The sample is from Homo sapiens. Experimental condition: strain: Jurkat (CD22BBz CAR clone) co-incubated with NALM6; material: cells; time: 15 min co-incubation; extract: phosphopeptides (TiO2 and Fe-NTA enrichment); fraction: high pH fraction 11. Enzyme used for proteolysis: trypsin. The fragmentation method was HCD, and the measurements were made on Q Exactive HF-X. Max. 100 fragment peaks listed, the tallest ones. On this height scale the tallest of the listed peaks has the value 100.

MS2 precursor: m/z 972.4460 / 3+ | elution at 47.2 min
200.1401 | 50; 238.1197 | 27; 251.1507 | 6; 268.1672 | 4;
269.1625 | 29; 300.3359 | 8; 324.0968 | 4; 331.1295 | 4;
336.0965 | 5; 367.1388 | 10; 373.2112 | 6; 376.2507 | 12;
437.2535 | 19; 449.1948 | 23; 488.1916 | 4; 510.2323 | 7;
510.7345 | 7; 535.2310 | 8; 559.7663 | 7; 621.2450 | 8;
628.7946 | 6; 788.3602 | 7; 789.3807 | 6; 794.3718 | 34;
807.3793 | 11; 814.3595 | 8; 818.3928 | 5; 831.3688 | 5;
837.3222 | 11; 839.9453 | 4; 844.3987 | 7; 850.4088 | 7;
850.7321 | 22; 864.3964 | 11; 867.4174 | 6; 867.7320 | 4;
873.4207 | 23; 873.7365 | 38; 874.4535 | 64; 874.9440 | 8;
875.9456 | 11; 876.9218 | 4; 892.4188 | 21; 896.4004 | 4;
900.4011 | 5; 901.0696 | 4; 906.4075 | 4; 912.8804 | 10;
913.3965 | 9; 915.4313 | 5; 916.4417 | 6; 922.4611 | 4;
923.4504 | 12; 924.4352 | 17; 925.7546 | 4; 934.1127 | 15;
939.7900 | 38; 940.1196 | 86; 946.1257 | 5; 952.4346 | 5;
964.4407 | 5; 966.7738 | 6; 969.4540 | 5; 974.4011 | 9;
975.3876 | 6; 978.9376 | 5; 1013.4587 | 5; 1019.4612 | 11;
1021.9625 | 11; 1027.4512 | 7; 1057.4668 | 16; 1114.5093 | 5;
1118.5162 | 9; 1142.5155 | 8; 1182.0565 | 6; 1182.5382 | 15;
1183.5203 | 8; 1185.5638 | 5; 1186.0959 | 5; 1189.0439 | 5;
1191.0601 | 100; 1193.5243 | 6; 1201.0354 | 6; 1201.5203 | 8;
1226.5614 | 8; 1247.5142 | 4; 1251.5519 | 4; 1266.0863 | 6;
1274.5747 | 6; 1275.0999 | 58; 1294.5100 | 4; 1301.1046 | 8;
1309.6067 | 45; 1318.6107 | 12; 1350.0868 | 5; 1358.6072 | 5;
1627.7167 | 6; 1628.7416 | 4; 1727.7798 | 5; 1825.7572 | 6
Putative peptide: AKS[Phospho]PAPGLASGDRPPSVSSVHSEGDC[Carbamidomethyl]NR, fairly high, 90%
Modifications: phosphorylation on S3 and carbamidomethylation on C26
Chemical formula: C115H188N39O46PS
Matched intensity: 52%
Protein match: Nuclear receptor corepressor 2 (NCOR2, Q9Y618)
Protein's organism: Homo sapiens
Order not shown by the fragments: A1-K2, G7-L8, S10-D12, P14-V17, S18-H21, S22-E23, G24-D25, C26-R28
Matched peaks:
mz,ion
449.1948,y3
621.2450,y5
837.3222,y7
1247.5142,y11
1627.7167,y15
814.3595,y15(2+)
892.4188,y16(2+)
1021.9625,y19(2+)
1057.4668,y20(2+)
1142.5155,y22(2+)
1191.0601,y23(2+)
1226.5614,y24(2+)
1275.0999,y25(2+)
1358.6072,y26(2+)
200.1401,b2
367.1388,b3
535.2310,b5
873.4207,b9
1013.4587,y19-17(2+)
1182.0565,y23-18(2+)
1182.5382,y23-17(2+)
1266.0863,y25-18(2+)
1309.6067,y26-98(2+)
1350.0868,y26-17(2+)
269.1625,b3-98
437.2535,b5-98
1114.5093,b12-18
939.7900,precursor-98(3+)
966.7738,precursor-17(3+)
268.1672,int PGL
336.0965,int S[Phospho]PA
373.2112,int VSSV
940.1196,precursor-98(3+) 13C